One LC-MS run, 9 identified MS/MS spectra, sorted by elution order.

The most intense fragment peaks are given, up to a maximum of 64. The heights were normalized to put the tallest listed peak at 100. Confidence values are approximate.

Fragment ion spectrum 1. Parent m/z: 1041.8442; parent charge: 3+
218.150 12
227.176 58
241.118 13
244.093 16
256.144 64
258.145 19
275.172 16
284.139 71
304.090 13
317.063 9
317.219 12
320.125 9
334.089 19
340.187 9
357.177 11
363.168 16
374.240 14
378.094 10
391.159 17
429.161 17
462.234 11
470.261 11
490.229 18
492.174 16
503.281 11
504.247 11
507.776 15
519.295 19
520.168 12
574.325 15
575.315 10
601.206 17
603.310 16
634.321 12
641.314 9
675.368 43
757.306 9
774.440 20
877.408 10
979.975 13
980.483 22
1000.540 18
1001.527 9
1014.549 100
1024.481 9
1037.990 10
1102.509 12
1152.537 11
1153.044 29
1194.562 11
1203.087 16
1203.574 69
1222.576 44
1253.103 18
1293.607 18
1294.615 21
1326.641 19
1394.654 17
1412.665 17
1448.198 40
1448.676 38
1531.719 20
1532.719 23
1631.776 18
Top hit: IIAGDFVTTEDGTGIVHTAPTFGADDAMVAK as its M+3 isotope
Match probability: 0.99
Modified residues: none
Chemical formula: C137H214N34O47S
Calculated monoisotopic mass: 3119.5121 Da
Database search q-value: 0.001
What each peak is:
218.150 12 y2
227.176 58 b2
241.118 13 ?
244.093 16 internal AGD
256.144 64 ?
258.145 19 ?
275.172 16 ?
284.139 71 ?
304.090 13 ?
317.063 9 ?
317.219 12 y3
320.125 9 internal GDF
334.089 19 ?
340.187 9 ?
357.177 11 internal IAGD
363.168 16 ?
374.240 14 ?
378.094 10 ?
391.159 17 internal AGDF
429.161 17 ?
462.234 11 ?
470.261 11 b5
490.229 18 ?
492.174 16 ?
503.281 11 ?
504.247 11 ?
507.776 15 ?
519.295 19 y5
520.168 12 ?
574.325 15 ?
575.315 10 ?
601.206 17 ?
603.310 16 ?
634.321 12 y6
641.314 9 ?
675.368 43 ?
757.306 9 ?
774.440 20 ?
877.408 10 y9
979.975 13 y20^2
980.483 22 y20^2+i
1000.540 18 ?
1001.527 9 ?
1014.549 100 ?
1024.481 9 y10
1037.990 10 ?
1102.509 12 ?
1152.537 11 y23^2
1153.044 29 y23^2+i
1194.562 11 y24-NH3^2
1203.087 16 ?
1203.574 69 ?
1222.576 44 y12
1253.103 18 ?
1293.607 18 y13
1294.615 21 y13+i
1326.641 19 ?
1394.654 17 y14
1412.665 17 ?
1448.198 40 ?
1448.676 38 ?
1531.719 20 y15
1532.719 23 y15+i
1631.776 18 ?

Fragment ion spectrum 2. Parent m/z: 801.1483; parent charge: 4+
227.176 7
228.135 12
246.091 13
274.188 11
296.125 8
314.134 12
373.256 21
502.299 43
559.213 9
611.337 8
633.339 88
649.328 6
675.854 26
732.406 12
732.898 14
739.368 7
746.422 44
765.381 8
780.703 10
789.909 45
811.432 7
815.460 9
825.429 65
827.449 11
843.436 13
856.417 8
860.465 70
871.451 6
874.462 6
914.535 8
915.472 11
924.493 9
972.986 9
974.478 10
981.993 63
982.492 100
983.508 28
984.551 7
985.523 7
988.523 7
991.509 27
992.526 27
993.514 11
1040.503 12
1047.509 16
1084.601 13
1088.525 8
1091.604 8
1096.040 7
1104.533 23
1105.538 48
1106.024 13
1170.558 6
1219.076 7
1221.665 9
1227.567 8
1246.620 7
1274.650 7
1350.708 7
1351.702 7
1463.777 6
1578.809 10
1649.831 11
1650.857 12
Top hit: ITIIDRDGVTHEIDAPTDMNMNLMEVVR as its M+3 isotope
Match probability: 0.98
Modified residues: none
Chemical formula: C134H224N38O46S3
Calculated monoisotopic mass: 3197.5519 Da
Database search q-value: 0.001
What each peak is:
227.176 7 internal II
228.135 12 internal NL
246.091 13 internal MN
274.188 11 y2
296.125 8 internal PTD-H2O
314.134 12 internal PTD
373.256 21 y3
502.299 43 y4
559.213 9 ?
611.337 8 b11^2
633.339 88 y5
649.328 6 ?
675.854 26 b12^2
732.406 12 b13^2
732.898 14 ?
739.368 7 ?
746.422 44 y6
765.381 8 ?
780.703 10 ?
789.909 45 b14^2
811.432 7 ?
815.460 9 ?
825.429 65 b15^2
827.449 11 ?
843.436 13 y7-NH3
856.417 8 ?
860.465 70 y7
871.451 6 ?
874.462 6 ?
914.535 8 ?
915.472 11 b17-H2O^2
924.493 9 ?
972.986 9 b18-H2O^2
974.478 10 y8-NH3
981.993 63 b18^2
982.492 100 b18^2+i
983.508 28 ?
984.551 7 ?
985.523 7 ?
988.523 7 ?
991.509 27 y8
992.526 27 ?
993.514 11 ?
1040.503 12 ?
1047.509 16 b19^2
1084.601 13 b10
1088.525 8 y9-NH3
1091.604 8 ?
1096.040 7 ?
1104.533 23 b20^2
1105.538 48 y9
1106.024 13 ?
1170.558 6 ?
1219.076 7 ?
1221.665 9 b11
1227.567 8 ?
1246.620 7 ?
1274.650 7 ?
1350.708 7 b12
1351.702 7 b12+i
1463.777 6 b13
1578.809 10 b14
1649.831 11 b15
1650.857 12 ?

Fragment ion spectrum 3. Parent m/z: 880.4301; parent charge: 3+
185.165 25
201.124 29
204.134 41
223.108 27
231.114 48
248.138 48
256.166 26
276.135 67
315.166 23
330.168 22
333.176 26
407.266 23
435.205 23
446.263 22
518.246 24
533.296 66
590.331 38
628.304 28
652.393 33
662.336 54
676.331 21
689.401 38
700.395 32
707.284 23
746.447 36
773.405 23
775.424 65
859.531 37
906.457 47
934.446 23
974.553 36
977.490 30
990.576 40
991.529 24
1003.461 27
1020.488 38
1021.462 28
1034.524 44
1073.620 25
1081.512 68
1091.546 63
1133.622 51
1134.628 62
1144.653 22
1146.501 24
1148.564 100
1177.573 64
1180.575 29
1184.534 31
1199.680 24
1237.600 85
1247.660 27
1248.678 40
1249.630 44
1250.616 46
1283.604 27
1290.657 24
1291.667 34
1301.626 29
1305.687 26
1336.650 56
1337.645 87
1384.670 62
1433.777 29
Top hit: QFGFEDKVSYVSTGGGAMLESLEGK as its M+3 isotope
Match probability: 0.99
Modified residues: none
Chemical formula: C116H178N28O40S
Calculated monoisotopic mass: 2635.2476 Da
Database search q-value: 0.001
What each peak is:
185.165 25 ?
201.124 29 ?
204.134 41 y2
223.108 27 ?
231.114 48 ?
248.138 48 a2
256.166 26 ?
276.135 67 b2
315.166 23 y3-H2O
330.168 22 internal LES
333.176 26 y3
407.266 23 ?
435.205 23 ?
446.263 22 y4
518.246 24 ?
533.296 66 y5
590.331 38 ?
628.304 28 ?
652.393 33 ?
662.336 54 y6
676.331 21 ?
689.401 38 ?
700.395 32 ?
707.284 23 ?
746.447 36 ?
773.405 23 ?
775.424 65 y7
859.531 37 ?
906.457 47 y8
934.446 23 b8-NH3
974.553 36 ?
977.490 30 y9
990.576 40 ?
991.529 24 ?
1003.461 27 ?
1020.488 38 b9-H2O
1021.462 28 b9-NH3
1034.524 44 y10
1073.620 25 ?
1081.512 68 ?
1091.546 63 y11
1133.622 51 ?
1134.628 62 ?
1144.653 22 ?
1146.501 24 ?
1148.564 100 y12
1177.573 64 ?
1180.575 29 ?
1184.534 31 b10-NH3
1199.680 24 ?
1237.600 85 ?
1247.660 27 ?
1248.678 40 ?
1249.630 44 y13
1250.616 46 ?
1283.604 27 b11-NH3
1290.657 24 ?
1291.667 34 ?
1301.626 29 ?
1305.687 26 ?
1336.650 56 y14
1337.645 87 y14+i
1384.670 62 ?
1433.777 29 ?

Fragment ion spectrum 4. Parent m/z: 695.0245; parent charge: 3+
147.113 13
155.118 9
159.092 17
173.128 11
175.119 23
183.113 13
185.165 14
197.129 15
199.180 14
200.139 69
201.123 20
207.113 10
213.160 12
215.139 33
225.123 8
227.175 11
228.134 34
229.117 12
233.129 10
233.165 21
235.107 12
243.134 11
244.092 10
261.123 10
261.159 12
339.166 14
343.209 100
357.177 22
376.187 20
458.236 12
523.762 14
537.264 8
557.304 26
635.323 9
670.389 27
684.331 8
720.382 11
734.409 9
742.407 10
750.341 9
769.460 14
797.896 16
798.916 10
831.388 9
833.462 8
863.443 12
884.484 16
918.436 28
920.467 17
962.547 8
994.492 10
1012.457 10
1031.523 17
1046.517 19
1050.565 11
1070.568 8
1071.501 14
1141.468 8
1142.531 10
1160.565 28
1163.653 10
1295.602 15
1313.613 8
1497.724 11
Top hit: ELNEEQRLWDVLVDPAR as its M+1 isotope
Match probability: 0.99
Modified residues: none
Chemical formula: C91H144N26O30
Calculated monoisotopic mass: 2081.0542 Da
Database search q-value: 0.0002
What each peak is:
147.113 13 ?
155.118 9 ?
159.092 17 immonium W
173.128 11 ?
175.119 23 y1
183.113 13 ?
185.165 14 ?
197.129 15 ?
199.180 14 ?
200.139 69 ?
201.123 20 ?
207.113 10 ?
213.160 12 ?
215.139 33 a2
225.123 8 b2-H2O
227.175 11 ?
228.134 34 ?
229.117 12 ?
233.129 10 ?
233.165 21 ?
235.107 12 ?
243.134 11 b2
244.092 10 ?
261.123 10 ?
261.159 12 ?
339.166 14 b3-H2O
343.209 100 y3
357.177 22 b3
376.187 20 ?
458.236 12 y4
523.762 14 ?
537.264 8 ?
557.304 26 y5
635.323 9 ?
670.389 27 y6
684.331 8 ?
720.382 11 ?
734.409 9 y12^2
742.407 10 ?
750.341 9 ?
769.460 14 y7
797.896 16 ?
798.916 10 ?
831.388 9 ?
833.462 8 ?
863.443 12 y14^2
884.484 16 y8
918.436 28 ?
920.467 17 y15^2
962.547 8 ?
994.492 10 b8-H2O
1012.457 10 ?
1031.523 17 ?
1046.517 19 ?
1050.565 11 ?
1070.568 8 y9
1071.501 14 ?
1141.468 8 ?
1142.531 10 ?
1160.565 28 ?
1163.653 10 ?
1295.602 15 b10-H2O
1313.613 8 b10
1497.724 11 ?

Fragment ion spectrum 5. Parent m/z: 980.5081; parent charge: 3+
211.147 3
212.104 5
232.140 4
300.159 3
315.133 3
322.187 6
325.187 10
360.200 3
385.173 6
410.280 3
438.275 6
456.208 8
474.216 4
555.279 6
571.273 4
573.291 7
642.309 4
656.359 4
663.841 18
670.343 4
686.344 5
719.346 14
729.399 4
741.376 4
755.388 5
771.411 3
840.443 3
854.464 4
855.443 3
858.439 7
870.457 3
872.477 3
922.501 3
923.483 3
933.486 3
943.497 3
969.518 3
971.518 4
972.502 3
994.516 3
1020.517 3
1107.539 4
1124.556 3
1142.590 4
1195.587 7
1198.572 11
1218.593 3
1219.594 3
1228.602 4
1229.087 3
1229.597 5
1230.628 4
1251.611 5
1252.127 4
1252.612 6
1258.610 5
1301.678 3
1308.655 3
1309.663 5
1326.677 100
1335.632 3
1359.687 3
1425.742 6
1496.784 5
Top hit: ETTAAVSIVAAEDLAAVPSGNIEQQLQGR as its M+1 isotope
Match probability: 0.99
Modified residues: none
Chemical formula: C124H208N36O46
Calculated monoisotopic mass: 2937.5043 Da
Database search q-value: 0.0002
What each peak is:
211.147 3 ?
212.104 5 ?
232.140 4 y2
300.159 3 ?
315.133 3 ?
322.187 6 ?
325.187 10 ?
360.200 3 y3
385.173 6 b4-H2O
410.280 3 ?
438.275 6 ?
456.208 8 b5-H2O
474.216 4 b5
555.279 6 b6-H2O
571.273 4 ?
573.291 7 b6
642.309 4 b7-H2O
656.359 4 ?
663.841 18 y12^2
670.343 4 ?
686.344 5 ?
719.346 14 ?
729.399 4 y6
741.376 4 ?
755.388 5 b8-H2O
771.411 3 ?
840.443 3 y7-H2O
854.464 4 b9-H2O
855.443 3 ?
858.439 7 y7
870.457 3 ?
872.477 3 b9
922.501 3 ?
923.483 3 ?
933.486 3 ?
943.497 3 b10
969.518 3 ?
971.518 4 y8
972.502 3 ?
994.516 3 ?
1020.517 3 ?
1107.539 4 ?
1124.556 3 ?
1142.590 4 y10
1195.587 7 ?
1198.572 11 ?
1218.593 3 ?
1219.594 3 ?
1228.602 4 ?
1229.087 3 ?
1229.597 5 ?
1230.628 4 a13
1251.611 5 ?
1252.127 4 ?
1252.612 6 ?
1258.610 5 b13
1301.678 3 ?
1308.655 3 y12-H2O
1309.663 5 y12-NH3
1326.677 100 y12
1335.632 3 ?
1359.687 3 ?
1425.742 6 y13
1496.784 5 y14

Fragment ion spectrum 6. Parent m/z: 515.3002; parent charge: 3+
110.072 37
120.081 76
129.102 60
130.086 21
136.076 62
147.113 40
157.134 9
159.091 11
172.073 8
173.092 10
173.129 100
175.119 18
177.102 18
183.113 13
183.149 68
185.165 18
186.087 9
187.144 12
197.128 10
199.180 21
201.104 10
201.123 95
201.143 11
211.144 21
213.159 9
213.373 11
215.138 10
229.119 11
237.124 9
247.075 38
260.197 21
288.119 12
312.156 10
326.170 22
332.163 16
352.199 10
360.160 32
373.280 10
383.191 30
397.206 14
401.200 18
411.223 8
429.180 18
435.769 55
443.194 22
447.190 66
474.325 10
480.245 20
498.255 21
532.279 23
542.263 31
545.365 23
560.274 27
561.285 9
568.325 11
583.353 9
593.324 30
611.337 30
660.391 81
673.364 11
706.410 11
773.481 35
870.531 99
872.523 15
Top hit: TVMDIIPIDATLIK as its M+1 isotope
Match probability: 0.99
Modified residues: none
Chemical formula: C70H123N15O21S
Calculated monoisotopic mass: 1541.8739 Da
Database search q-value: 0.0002
What each peak is:
110.072 37 ?
120.081 76 ?
129.102 60 y1-H2O
130.086 21 y1-NH3
136.076 62 ?
147.113 40 y1
157.134 9 ?
159.091 11 ?
172.073 8 ?
173.092 10 internal AT
173.129 100 a2
175.119 18 ?
177.102 18 ?
183.113 13 b2-H2O
183.149 68 internal IP-CO
185.165 18 ?
186.087 9 ?
187.144 12 y3^2
197.128 10 internal TL-H2O
199.180 21 ?
201.104 10 ?
201.123 95 b2
201.143 11 ?
211.144 21 internal IP
213.159 9 ?
213.373 11 ?
215.138 10 internal TL
229.119 11 internal DI
237.124 9 ?
247.075 38 internal MD
260.197 21 y2
288.119 12 internal DAT
312.156 10 ?
326.170 22 internal PID
332.163 16 b3
352.199 10 ?
360.160 32 internal MDI
373.280 10 y3
383.191 30 ?
397.206 14 internal PIDA
401.200 18 internal IDAT
411.223 8 ?
429.180 18 b4-H2O
435.769 55 y8^2
443.194 22 ?
447.190 66 b4
474.325 10 y4
480.245 20 ?
498.255 21 internal PIDAT
532.279 23 a5
542.263 31 b5-H2O
545.365 23 y5
560.274 27 b5
561.285 9 ?
568.325 11 ?
583.353 9 ?
593.324 30 ?
611.337 30 internal PIDATL
660.391 81 y6
673.364 11 b6
706.410 11 ?
773.481 35 y7
870.531 99 y8
872.523 15 ?

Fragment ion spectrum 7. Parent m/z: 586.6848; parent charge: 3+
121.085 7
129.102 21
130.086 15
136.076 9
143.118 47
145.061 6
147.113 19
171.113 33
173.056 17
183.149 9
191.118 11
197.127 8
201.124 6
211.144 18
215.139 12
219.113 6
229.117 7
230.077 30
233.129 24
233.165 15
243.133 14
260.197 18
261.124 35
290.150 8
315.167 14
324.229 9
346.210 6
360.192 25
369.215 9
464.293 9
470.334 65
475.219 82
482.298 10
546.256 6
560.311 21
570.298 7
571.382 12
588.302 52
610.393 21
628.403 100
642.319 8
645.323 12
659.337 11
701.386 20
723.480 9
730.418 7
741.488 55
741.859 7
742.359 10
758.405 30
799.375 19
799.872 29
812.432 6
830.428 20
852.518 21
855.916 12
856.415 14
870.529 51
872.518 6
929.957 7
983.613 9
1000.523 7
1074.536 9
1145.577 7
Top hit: VAPYIDIIELGTPLIK as its M+3 isotope
Match probability: 0.99
Modified residues: none
Chemical formula: C84H139N17O23
Calculated monoisotopic mass: 1754.0230 Da
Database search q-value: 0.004
What each peak is:
121.085 7 ?
129.102 21 y1-H2O
130.086 15 y1-NH3
136.076 9 immonium Y
143.118 47 a2
145.061 6 ?
147.113 19 y1
171.113 33 b2
173.056 17 ?
183.149 9 internal PL-CO
191.118 11 ?
197.127 8 ?
201.124 6 internal ID-CO
211.144 18 internal PL
215.139 12 internal IE-CO
219.113 6 ?
229.117 7 internal ID
230.077 30 ?
233.129 24 internal PY-CO
233.165 15 ?
243.133 14 internal IE
260.197 18 y2
261.124 35 internal PY
290.150 8 ?
315.167 14 ?
324.229 9 internal PLI
346.210 6 ?
360.192 25 ?
369.215 9 internal LGTP
464.293 9 ?
470.334 65 y4
475.219 82 ?
482.298 10 ?
546.256 6 ?
560.311 21 ?
570.298 7 ?
571.382 12 y5
588.302 52 ?
610.393 21 y6-H2O
628.403 100 y6
642.319 8 ?
645.323 12 ?
659.337 11 b6
701.386 20 ?
723.480 9 y7-H2O
730.418 7 ?
741.488 55 y7
741.859 7 ?
742.359 10 ?
758.405 30 ?
799.375 19 ?
799.872 29 ?
812.432 6 ?
830.428 20 ?
852.518 21 y8-H2O
855.916 12 ?
856.415 14 ?
870.529 51 y8
872.518 6 ?
929.957 7 ?
983.613 9 y9
1000.523 7 ?
1074.536 9 ?
1145.577 7 ?

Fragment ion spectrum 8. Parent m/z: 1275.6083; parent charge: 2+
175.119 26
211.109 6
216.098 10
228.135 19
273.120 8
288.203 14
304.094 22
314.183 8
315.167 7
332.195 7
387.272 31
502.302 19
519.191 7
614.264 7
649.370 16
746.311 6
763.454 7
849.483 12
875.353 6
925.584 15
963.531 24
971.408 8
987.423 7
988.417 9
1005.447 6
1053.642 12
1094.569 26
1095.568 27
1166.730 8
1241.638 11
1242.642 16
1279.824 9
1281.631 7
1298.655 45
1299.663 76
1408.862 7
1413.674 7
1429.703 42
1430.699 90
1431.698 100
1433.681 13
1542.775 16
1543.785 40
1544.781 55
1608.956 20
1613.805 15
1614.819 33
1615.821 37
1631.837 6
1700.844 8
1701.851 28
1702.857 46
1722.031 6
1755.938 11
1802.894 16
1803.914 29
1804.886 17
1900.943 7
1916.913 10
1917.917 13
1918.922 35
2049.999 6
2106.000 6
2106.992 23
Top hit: INSQGMDTSAIMGFMNSLFDVIR as its M+3 isotope
Match probability: 0.99
Modified residues: none
Chemical formula: C109H175N29O35S3
Calculated monoisotopic mass: 2546.1968 Da
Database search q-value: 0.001
What each peak is:
175.119 26 y1
211.109 6 b2-NH3
216.098 10 ?
228.135 19 b2
273.120 8 internal SQG
288.203 14 y2
304.094 22 internal GMD
314.183 8 ?
315.167 7 b3
332.195 7 ?
387.272 31 y3
502.302 19 y4
519.191 7 ?
614.264 7 b6-NH3
649.370 16 y5
746.311 6 b7
763.454 7 ?
849.483 12 y7
875.353 6 ?
925.584 15 ?
963.531 24 y8
971.408 8 ?
987.423 7 b10-H2O
988.417 9 b10-NH3
1005.447 6 b10
1053.642 12 ?
1094.569 26 y9
1095.568 27 y9+i
1166.730 8 ?
1241.638 11 y10
1242.642 16 y10+i
1279.824 9 ?
1281.631 7 y11-NH3
1298.655 45 y11
1299.663 76 y11+i
1408.862 7 ?
1413.674 7 ?
1429.703 42 y12
1430.699 90 y12+i
1431.698 100 y12+2i
1433.681 13 ?
1542.775 16 y13
1543.785 40 y13+i
1544.781 55 y13+2i
1608.956 20 ?
1613.805 15 y14
1614.819 33 y14+i
1615.821 37 y14+2i
1631.837 6 ?
1700.844 8 y15
1701.851 28 y15+i
1702.857 46 y15+2i
1722.031 6 ?
1755.938 11 ?
1802.894 16 ?
1803.914 29 ?
1804.886 17 ?
1900.943 7 ?
1916.913 10 y17
1917.917 13 y17+i
1918.922 35 y17+2i
2049.999 6 ?
2106.000 6 ?
2106.992 23 ?

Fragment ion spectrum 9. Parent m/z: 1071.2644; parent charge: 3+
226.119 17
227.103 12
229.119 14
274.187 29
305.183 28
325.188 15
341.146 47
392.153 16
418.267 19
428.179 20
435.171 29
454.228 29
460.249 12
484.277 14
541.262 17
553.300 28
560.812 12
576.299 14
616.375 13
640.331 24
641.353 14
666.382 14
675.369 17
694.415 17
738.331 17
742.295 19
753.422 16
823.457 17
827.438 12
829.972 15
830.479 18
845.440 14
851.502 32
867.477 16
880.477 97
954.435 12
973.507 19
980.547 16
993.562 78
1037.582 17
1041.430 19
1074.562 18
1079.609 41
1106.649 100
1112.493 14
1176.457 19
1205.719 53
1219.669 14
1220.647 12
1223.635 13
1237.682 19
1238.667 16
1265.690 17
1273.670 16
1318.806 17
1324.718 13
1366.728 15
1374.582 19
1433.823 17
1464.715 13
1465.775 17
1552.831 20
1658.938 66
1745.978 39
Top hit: IDPINKGELVWTVSPQDLVIIGEYLLTGK as its M+1 isotope
Match probability: 0.98
Modified residues: none
Chemical formula: C149H240N34O44
Calculated monoisotopic mass: 3209.7588 Da
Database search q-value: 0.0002
What each peak is:
226.119 17 internal PQ
227.103 12 ?
229.119 14 b2
274.187 29 ?
305.183 28 y3
325.188 15 internal PIN
341.146 47 internal PQD
392.153 16 ?
418.267 19 y4
428.179 20 internal SPQD
435.171 29 ?
454.228 29 internal PQDL
460.249 12 ?
484.277 14 ?
541.262 17 ?
553.300 28 b5
560.812 12 ?
576.299 14 ?
616.375 13 ?
640.331 24 ?
641.353 14 ?
666.382 14 internal PQDLVI
675.369 17 ?
694.415 17 y6
738.331 17 ?
742.295 19 ?
753.422 16 ?
823.457 17 y7
827.438 12 ?
829.972 15 y15^2
830.479 18 y15^2+i
845.440 14 ?
851.502 32 ?
867.477 16 ?
880.477 97 y8
954.435 12 ?
973.507 19 ?
980.547 16 b9
993.562 78 y9
1037.582 17 ?
1041.430 19 ?
1074.562 18 ?
1079.609 41 b10
1106.649 100 y10
1112.493 14 ?
1176.457 19 ?
1205.719 53 y11
1219.669 14 ?
1220.647 12 ?
1223.635 13 ?
1237.682 19 ?
1238.667 16 ?
1265.690 17 b11
1273.670 16 ?
1318.806 17 y12
1324.718 13 ?
1366.728 15 b12
1374.582 19 ?
1433.823 17 y13
1464.715 13 ?
1465.775 17 ?
1552.831 20 b14
1658.938 66 y15
1745.978 39 y16

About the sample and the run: In terms of species, the sample is from Maribacter sp. MAR_2009_72. Sample conditions: strain: MAR_2009_72 (DSM 29384); material: cells; medium: HaHa_100V with 0.3 g/L casamino acids; treatment: galactose; dose: 2 g/L; time: harvest at OD600 0.25. Protein digestion was performed with trypsin. Instrument = Q Exactive HF; fragmentation = HCD.